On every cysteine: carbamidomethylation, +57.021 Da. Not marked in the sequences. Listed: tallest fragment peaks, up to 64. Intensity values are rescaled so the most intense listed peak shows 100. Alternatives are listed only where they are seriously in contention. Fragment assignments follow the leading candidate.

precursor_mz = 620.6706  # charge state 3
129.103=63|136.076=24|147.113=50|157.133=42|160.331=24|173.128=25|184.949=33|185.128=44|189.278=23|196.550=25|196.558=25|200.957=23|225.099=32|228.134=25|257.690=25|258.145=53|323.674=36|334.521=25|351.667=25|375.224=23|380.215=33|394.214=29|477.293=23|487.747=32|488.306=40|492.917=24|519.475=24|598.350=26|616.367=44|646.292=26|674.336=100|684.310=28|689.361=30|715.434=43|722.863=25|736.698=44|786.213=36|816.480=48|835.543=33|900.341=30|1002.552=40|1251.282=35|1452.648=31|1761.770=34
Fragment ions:
y1	147.113
y3	375.224
y4	488.306
y5	616.367
y6	715.434
y7	816.480
y9	1002.552
b2	185.128
b6	674.336
b7++	394.214
y1-H2O	129.103
y2-H2O	258.145
y5-H2O	598.350
a2	157.133
Top candidate: LAQHSHLADATVQLVEK
ID confidence: 0.99
PTMs: none
Share of listed intensity explained: 43%
Bonds covered: 10 of 16
Source protein: 15-hydroxyprostaglandin dehydrogenase [NAD(+)] (zgc:56585, A0A671YDM0)
Protein's organism: Sparus aurata
Neutral mass: 1858.990 Da
Order taken from the database: L1-A2, Q3-H6, D9-A10, V15-E16

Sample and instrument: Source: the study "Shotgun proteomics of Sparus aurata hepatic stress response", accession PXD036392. The origin of the sample is Sparus aurata. Protein digestion was performed with trypsin. Which instrument? Q Exactive.